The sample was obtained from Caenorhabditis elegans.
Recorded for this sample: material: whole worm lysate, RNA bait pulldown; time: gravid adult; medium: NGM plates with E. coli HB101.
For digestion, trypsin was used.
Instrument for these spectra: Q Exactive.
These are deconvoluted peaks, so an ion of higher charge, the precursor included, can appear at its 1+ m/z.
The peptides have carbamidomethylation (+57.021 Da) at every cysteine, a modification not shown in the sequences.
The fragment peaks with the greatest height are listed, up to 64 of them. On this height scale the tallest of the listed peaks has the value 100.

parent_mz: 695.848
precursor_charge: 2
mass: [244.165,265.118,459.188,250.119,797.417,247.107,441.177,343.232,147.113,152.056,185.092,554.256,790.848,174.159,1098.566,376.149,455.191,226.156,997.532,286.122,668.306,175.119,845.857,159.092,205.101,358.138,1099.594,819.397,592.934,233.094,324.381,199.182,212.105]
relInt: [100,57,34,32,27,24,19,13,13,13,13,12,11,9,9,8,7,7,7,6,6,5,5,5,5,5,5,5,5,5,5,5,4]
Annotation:
ion	m/z
y1 +K	147.11
y2 +P	244.17
y3 +V	343.23
y6 +QYY	797.42
y8 +TV	997.53
y9 +T	1098.57
y2-H2O	226.16
b3-H2O	376.15
a2	265.12
internal QYY	455.19
internal VQYY	554.26
Assignment: EYTTVQYYVPK (confidence 99%)
Modified residues: none
Bond coverage: 6 of 10
Protein match: TRP homologous cation channel protein (spe-41, G5EF09)